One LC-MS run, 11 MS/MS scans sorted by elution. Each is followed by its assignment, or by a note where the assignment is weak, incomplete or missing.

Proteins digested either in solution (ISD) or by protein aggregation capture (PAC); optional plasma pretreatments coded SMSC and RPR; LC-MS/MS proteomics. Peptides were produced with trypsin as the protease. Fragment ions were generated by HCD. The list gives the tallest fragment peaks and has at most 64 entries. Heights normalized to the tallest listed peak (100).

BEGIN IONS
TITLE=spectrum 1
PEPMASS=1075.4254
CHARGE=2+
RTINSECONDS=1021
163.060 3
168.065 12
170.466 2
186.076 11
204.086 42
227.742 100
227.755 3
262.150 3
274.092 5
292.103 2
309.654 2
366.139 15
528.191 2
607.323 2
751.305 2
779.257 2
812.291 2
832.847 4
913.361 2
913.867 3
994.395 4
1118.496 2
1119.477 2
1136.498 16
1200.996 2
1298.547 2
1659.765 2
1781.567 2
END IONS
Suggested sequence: no reliable match
Precursor neutral mass: 2148.836 Da

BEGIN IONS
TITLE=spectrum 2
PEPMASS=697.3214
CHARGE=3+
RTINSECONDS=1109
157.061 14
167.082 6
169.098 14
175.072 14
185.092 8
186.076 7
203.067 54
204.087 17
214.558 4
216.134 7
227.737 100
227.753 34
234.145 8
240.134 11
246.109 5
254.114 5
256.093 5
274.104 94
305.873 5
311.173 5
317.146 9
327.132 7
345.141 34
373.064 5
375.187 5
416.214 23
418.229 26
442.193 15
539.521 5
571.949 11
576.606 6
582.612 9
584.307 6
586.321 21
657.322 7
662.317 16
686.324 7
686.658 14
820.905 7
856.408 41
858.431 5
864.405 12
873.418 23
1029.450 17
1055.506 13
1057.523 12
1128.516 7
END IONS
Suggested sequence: unassigned
Precursor neutral mass: 2088.942 Da

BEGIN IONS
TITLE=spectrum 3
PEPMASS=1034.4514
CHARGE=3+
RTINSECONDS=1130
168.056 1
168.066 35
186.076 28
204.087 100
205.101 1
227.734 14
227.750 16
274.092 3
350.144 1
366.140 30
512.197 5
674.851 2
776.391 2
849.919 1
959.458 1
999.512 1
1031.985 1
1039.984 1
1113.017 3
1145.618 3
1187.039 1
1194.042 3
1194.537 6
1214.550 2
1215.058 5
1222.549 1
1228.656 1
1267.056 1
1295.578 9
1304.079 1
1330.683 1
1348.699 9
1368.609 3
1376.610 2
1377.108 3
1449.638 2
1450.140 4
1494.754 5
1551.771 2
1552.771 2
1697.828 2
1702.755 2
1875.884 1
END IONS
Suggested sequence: unassigned
Precursor neutral mass: 3100.332 Da

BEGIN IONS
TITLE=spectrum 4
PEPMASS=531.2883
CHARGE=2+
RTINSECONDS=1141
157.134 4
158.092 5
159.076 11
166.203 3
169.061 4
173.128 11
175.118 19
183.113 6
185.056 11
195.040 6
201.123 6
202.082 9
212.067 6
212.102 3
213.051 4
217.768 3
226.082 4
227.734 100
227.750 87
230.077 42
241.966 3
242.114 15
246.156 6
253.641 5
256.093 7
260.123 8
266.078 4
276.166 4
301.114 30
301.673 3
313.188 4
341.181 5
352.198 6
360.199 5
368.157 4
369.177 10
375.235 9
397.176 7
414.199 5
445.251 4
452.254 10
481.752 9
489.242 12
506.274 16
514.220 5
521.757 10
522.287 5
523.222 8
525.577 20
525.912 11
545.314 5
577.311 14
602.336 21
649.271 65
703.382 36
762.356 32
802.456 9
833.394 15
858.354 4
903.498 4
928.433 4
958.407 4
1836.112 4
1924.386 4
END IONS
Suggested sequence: none found
Precursor neutral mass: 1060.562 Da
Some peaks fit a peptide that may have been co-isolated: DNALC[+57.0215]ENAR, charge 2, m/z 531.74; its peaks: 175.118 is y1; 230.077 is b2; 246.156 is y2; 301.114 is b3; 360.199 is y3; 414.199 is b4; 489.242 is y4; 649.271 is y5; 762.356 is y6; 833.394 is y7

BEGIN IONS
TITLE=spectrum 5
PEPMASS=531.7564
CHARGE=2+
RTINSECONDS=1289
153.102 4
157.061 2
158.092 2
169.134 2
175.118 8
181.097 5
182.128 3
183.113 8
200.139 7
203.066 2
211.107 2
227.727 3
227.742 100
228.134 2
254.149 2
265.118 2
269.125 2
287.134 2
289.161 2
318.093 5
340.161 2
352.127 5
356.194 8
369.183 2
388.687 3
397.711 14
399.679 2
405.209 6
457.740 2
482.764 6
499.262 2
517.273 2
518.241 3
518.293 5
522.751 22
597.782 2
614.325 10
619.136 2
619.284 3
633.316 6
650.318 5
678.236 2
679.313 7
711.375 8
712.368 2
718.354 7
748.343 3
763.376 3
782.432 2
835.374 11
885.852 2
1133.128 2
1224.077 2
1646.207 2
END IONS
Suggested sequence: QVSDDLTER
Conf.: 95%
Precursor neutral mass: 1061.498 Da
Residues the ladder does not order: Q1-V2, T7-E8
What each peak is: 158.092 is y1-NH3; 175.118 is y1; 200.139 is a2; 211.107 is b2-NH3; 228.134 is b2; 287.134 is y2-NH3; 318.093 is SDD internal; 405.209 is y3; 518.293 is y4; 522.751 is prec-H2O++; 633.316 is y5; 748.343 is y6; 835.374 is y7

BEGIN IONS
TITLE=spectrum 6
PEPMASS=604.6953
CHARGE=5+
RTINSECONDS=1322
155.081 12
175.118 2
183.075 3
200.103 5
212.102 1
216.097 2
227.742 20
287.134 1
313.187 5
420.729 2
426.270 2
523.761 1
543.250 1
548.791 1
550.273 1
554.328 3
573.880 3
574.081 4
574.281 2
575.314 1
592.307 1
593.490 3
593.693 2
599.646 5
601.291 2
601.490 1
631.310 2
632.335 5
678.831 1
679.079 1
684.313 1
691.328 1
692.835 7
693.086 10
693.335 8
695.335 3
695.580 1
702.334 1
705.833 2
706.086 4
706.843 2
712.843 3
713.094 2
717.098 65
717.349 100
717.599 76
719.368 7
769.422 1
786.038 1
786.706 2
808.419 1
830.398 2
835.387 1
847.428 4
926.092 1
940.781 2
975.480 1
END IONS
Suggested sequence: unknown
Precursor neutral mass: 3018.440 Da

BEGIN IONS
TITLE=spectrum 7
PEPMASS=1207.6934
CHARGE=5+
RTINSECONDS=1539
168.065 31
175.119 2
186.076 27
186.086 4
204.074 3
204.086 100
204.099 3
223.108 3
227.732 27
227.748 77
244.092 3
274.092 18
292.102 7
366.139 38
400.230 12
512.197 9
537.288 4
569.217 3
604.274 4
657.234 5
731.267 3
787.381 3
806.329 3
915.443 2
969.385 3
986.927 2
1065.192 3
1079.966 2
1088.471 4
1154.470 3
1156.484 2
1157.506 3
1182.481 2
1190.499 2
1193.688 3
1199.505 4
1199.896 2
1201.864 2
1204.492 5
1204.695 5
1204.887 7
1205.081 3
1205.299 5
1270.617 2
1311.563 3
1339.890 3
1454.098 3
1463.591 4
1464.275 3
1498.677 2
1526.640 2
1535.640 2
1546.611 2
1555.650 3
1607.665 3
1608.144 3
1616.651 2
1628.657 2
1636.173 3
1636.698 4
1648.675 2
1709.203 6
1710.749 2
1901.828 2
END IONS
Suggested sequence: no reliable match
Precursor neutral mass: 6033.431 Da

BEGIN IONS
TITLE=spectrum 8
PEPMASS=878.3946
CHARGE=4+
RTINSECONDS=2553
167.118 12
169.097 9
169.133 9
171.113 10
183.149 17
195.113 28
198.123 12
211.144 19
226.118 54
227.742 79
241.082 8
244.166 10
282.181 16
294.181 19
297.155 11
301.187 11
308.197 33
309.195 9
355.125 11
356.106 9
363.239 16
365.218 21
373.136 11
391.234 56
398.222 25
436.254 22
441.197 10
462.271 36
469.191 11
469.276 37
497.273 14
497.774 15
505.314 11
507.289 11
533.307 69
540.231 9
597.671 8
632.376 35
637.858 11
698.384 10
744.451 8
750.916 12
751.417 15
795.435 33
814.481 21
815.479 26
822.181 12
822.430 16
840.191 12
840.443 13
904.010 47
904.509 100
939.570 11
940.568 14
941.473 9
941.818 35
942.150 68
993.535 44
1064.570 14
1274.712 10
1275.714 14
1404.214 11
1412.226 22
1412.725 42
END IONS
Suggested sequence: none found
Precursor neutral mass: 3509.549 Da

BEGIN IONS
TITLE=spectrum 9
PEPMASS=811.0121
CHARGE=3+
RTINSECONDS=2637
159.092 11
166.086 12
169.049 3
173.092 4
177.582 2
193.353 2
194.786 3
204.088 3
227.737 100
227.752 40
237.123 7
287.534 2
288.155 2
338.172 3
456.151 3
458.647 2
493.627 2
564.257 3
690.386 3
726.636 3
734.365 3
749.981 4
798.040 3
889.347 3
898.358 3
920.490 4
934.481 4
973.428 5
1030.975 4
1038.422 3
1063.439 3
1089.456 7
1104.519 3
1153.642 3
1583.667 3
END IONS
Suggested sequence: unknown
Precursor neutral mass: 2430.014 Da

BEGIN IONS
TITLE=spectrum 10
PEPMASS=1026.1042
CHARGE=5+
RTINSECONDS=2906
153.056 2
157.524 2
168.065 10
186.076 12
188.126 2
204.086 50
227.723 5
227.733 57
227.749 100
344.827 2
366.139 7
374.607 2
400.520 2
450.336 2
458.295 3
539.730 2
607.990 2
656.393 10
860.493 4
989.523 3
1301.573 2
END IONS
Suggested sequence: no peptide assigned
Precursor neutral mass: 5125.485 Da

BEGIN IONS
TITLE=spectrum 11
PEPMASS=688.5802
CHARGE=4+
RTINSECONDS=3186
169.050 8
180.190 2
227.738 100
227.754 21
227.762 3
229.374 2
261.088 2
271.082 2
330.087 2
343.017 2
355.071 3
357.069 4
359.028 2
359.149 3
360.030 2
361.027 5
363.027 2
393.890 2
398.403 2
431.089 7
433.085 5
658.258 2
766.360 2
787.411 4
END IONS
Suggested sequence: unassigned
Precursor neutral mass: 2750.292 Da